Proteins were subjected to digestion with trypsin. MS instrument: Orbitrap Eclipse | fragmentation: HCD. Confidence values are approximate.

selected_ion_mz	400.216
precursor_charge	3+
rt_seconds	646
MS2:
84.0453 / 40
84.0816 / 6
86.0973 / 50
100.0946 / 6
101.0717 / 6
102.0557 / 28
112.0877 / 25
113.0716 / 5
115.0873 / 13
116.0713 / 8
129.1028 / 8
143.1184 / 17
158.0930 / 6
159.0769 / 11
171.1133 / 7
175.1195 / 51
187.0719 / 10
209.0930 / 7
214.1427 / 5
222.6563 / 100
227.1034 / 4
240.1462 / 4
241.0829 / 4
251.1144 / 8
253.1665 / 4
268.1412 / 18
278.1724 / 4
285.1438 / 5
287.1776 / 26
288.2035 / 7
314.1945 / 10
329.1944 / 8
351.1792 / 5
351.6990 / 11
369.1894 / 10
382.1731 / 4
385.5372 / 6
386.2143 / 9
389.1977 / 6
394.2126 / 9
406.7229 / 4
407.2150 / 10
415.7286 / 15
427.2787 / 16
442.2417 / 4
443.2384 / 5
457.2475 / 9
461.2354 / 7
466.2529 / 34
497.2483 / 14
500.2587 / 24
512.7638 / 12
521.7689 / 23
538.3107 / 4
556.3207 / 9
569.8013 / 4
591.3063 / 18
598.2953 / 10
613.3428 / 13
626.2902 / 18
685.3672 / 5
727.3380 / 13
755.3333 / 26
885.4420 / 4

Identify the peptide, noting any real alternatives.
(-17.03)-QRTQEELRR
Conf.: 99%
Not ruled out: -

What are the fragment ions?
175.1195 [y1] | 222.6563 [y3++] | 287.1776 [y4++] | 351.6990 [y5++] | 415.7286 [y6++] | 466.2529 [y7++] | 268.1412 [b2] | 369.1894 [b3] | 497.2483 [b4] | 626.2902 [b5] | 755.3333 [b6] | 512.7638 [b8++] | 158.0930 [y1-NH3] | 314.1945 [y2-NH3] | 427.2787 [y3-NH3] | 214.1427 [y3-NH3++] | 556.3207 [y4-NH3] | 278.1724 [y4-H2O++] | 685.3672 [y5-NH3] | 406.7229 [y6-H2O++] | 407.2150 [y6-NH3++] | 457.2475 [y7-H2O++] | 251.1144 [b2-NH3] | 351.1792 [b3-H2O] | 84.0453 [a1] | 240.1462 [a2] | 598.2953 [a5] | 727.3380 [a6] | 394.2126 [precursor-H2O+++] | 386.2143 [RTQ internal] | 86.0973 [Imm-L/I] | 101.0717 [Imm-Q] | 102.0557 [Imm-E] | 112.0877 [Imm-R-NH3]

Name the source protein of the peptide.
Desmoplakin (DSP, P15924), residues 1648 to 1656.